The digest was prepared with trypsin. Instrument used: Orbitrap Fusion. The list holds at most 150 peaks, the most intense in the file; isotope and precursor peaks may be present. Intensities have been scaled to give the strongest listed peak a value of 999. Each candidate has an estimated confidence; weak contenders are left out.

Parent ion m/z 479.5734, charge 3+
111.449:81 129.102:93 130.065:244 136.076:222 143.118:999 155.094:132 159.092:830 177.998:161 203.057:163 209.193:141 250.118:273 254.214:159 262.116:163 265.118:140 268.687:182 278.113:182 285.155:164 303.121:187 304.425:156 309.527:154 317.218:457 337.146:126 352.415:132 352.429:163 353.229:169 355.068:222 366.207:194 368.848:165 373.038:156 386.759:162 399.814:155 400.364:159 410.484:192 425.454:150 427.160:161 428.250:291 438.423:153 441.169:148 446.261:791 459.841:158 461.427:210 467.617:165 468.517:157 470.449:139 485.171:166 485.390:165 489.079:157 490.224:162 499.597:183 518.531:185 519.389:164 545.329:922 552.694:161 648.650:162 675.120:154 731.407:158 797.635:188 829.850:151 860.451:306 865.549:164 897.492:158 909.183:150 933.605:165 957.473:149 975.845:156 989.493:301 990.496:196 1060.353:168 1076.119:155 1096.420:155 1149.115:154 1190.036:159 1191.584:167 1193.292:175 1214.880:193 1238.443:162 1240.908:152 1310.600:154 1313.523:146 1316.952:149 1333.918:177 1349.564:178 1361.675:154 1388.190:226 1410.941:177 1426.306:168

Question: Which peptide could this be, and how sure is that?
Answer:
  GLNYEEWVEGLK [very high, 99%]

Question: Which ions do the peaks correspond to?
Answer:
129.102	y1-H2O
136.076	imm. Y
143.118	a2
159.092	imm. W
285.155	b3
317.218	y3
366.207	y6++
428.250	y4-H2O
446.261	y4
545.329	y5
731.407	y6
860.451	y7
989.493	y8
990.496	y8 iso1
1361.675	y11-H2O

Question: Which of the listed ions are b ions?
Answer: b3.

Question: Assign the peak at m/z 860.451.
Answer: Assignment for m/z 860.451: y7, i.e. the last 7 residues (EWVEGLK), charge 1+.

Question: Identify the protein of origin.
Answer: Ferredoxin--NADP reductase, chloroplastic (PETH, P53991), residues 333 to 344 (other genes whose proteins hold it: 3).